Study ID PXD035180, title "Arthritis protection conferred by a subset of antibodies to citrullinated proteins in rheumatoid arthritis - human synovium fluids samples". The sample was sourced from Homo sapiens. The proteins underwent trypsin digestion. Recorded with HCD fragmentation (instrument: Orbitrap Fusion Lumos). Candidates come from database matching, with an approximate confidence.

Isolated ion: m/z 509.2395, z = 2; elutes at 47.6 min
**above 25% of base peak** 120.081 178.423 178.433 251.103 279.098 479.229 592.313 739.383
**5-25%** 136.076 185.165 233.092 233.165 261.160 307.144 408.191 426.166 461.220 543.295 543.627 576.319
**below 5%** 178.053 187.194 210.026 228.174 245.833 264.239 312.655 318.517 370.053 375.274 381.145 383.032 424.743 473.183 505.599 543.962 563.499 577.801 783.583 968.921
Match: DYFIATC(cam)K
Posterior probability: 0.99
Formula: C46H68N10O14S
Precursor error: +0.7 ppm
Share of listed intensity explained: 68%
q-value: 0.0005
Protein match: Complement C1r subcomponent (C1R, P00736)
Location: 332-339
Taxon: Homo sapiens
Order taken from the database: D1-Y2, C7-K8
Interpreted peaks: {"120.081": "imm(F)", "136.076": "imm(Y)", "233.165": "int(FI-CO)", "251.103": "a2+", "261.160": "int(FI)", "279.098": "b2+", "307.144": "y2+", "408.191": "y3+", "426.166": "b3+", "461.220": "y4-H2O+", "479.229": "y4+", "592.313": "y5+", "739.383": "y6+"}